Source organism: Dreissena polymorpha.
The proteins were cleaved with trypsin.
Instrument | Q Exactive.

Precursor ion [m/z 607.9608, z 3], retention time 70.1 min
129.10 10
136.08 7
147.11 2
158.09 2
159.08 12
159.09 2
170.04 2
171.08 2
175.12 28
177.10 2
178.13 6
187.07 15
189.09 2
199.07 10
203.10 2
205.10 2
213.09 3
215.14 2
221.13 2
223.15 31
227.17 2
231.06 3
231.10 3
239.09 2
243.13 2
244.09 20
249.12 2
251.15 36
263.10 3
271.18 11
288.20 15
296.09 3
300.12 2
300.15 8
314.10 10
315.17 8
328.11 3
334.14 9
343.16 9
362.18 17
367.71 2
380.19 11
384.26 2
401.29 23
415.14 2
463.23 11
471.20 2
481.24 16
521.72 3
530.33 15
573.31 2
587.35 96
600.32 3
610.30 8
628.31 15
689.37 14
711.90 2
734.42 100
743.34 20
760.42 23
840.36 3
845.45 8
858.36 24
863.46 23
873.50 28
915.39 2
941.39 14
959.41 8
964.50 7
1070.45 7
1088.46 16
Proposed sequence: HIETFDDTEFGEIIR
Match probability: 99%
Next best: none
Mods: none; Matched intensity: 79%; Bonds covered: 13 of 14; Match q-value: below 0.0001; Taxon: Dreissena polymorpha; Order not fixed by the main ion series: H1-I2
Assigned peaks: 158.09 is y1-NH3 | 159.08 is internal GE-CO | 175.12 is y1 | 177.10 is internal FG-CO | 187.07 is internal GE | 203.10 is internal ET-CO | 205.10 is internal FG | 213.09 is internal ET-H2O | 215.14 is internal IE-CO | 221.13 is internal TF-CO | 223.15 is a2 | 227.17 is internal II | 231.06 is internal DD | 231.10 is internal ET | 243.13 is internal IE | 249.12 is internal TF | 251.15 is b2 | 263.10 is internal FD | 271.18 is y2-NH3 | 288.20 is y2 | 300.15 is internal GEI | 334.14 is internal EFG | 362.18 is b3-H2O | 367.71 is y6 2+ | 380.19 is b3 | 384.26 is y3-NH3 | 401.29 is y3 | 463.23 is b4-H2O | 471.20 is b8-H2O 2+ | 481.24 is b4 | 530.33 is y4 | 587.35 is y5 | 600.32 is a5 | 610.30 is b5-H2O | 628.31 is b5 | 734.42 is y6 | 743.34 is b6 | 840.36 is b7-H2O | 845.45 is y7-H2O | 858.36 is b7 | 863.46 is y7 | 941.39 is b8-H2O | 959.41 is b8 | 964.50 is y8 | 1070.45 is b9-H2O | 1088.46 is b9